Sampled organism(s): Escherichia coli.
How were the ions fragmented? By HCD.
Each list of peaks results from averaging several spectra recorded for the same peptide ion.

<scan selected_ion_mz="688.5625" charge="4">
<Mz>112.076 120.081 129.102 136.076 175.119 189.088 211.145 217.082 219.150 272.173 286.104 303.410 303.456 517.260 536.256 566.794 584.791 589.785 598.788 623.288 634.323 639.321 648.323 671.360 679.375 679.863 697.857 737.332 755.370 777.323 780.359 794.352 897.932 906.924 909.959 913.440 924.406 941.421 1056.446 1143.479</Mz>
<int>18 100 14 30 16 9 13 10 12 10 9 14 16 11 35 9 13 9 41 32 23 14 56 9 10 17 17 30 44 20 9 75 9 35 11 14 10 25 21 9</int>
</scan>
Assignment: RADKEGAASFYVVDTSDFGN[Deamidated]SGN[Deamidated]WR
Probability correct: 0.90
PTMs: deamidation on N20 and deamidation on N23 | Calculated monoisotopic mass: 2750.2209 Da | Backbone bonds with an ion: 7 of 24 | Protein's organism: Escherichia coli | Order not fixed by the main ion series: R1-F10, T15-D17, F18-W24
Peak identities: 175.119 = y1 | 517.260 = b10²⁺ | 598.788 = b11²⁺ | 648.323 = b12²⁺ | 697.857 = b13²⁺ | 755.370 = b14²⁺ | 906.924 = b17²⁺ | 639.321 = b6-H2O | 589.785 = b11-H2O²⁺ | 189.088 = int. TS | 217.082 = int. DT | 120.081 = imm F | 136.076 = imm Y